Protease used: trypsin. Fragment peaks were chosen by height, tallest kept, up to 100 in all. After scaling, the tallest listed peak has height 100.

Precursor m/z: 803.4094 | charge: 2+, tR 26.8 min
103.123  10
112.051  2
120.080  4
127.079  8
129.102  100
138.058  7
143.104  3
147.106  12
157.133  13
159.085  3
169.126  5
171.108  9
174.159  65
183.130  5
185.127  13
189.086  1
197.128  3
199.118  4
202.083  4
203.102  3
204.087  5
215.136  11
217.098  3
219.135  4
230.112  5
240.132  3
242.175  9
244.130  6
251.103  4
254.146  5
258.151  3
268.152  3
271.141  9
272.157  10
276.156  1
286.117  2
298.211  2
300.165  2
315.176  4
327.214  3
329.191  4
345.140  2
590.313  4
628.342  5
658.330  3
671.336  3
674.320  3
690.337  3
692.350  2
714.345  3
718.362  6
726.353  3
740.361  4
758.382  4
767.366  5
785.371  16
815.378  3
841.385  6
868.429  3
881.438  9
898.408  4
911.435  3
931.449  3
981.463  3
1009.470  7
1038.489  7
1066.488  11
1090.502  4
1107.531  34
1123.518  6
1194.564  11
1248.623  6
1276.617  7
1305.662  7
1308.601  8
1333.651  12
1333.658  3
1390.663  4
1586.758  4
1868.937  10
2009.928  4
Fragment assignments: y2 +EK = 276.156; y5 +NSL = 590.313; y6 +Q = 718.362; y7 +Y = 881.438; y9 +PE = 1107.531; y10 +S = 1194.564; y11 +N = 1308.601; b2 +AL = 185.127; b3 +L = 298.211; y1-H2O = 129.102; y9-NH3 = 1090.502; a2 = 157.133
Peptide matches:
1) ALLNSPEYQNSLEK	near certain, 99%
Mods: none
Molecular formula: C70H112N18O25
Calculated mass: 1604.8046 Da
Precursor error: -0.2 ppm
Cleavages seen: 8 of 13
Precursor neutral mass: 1604.804 Da
Stretches of unproven order: A1-L2, P6-E7, N10-L12, E13-K14